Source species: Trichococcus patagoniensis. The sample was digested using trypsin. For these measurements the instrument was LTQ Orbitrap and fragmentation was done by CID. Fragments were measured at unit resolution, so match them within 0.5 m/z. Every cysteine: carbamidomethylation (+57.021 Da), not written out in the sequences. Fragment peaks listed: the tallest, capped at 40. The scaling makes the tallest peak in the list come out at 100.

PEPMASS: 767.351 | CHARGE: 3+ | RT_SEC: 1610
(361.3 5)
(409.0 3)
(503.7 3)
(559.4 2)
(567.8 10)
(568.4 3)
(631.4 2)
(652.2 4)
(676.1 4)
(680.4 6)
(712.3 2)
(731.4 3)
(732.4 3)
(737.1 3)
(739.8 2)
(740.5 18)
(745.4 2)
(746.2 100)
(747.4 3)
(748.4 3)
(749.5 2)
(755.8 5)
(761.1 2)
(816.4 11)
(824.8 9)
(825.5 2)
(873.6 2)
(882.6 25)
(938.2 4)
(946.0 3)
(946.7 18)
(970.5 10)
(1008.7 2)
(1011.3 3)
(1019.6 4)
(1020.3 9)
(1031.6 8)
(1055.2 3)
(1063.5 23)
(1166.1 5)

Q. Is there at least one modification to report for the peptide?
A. Yes, namely oxidation on M1.

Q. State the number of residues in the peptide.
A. Peptide length = 19 residues.

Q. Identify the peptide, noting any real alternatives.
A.
- M(ox)NFKDQGITDEMLERDADR (0.99)

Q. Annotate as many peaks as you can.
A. y3 361.3 | b3 409.0 | y9 2+ 567.8 | y16 3+ 631.4 | b5 652.2 | y17 3+ 680.4 | y14 2+ 824.8 | y15 2+ 882.6 | y16 2+ 946.7 | b16 2+ 970.5 | y17 2+ 1020.3 | b18 2+ 1063.5

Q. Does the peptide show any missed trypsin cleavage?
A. 2 skipped, after K4 and R15.

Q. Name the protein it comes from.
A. Aldehyde-alcohol dehydrogenase (C8U37_1337, A0A2T5I843), residues 816 to 834.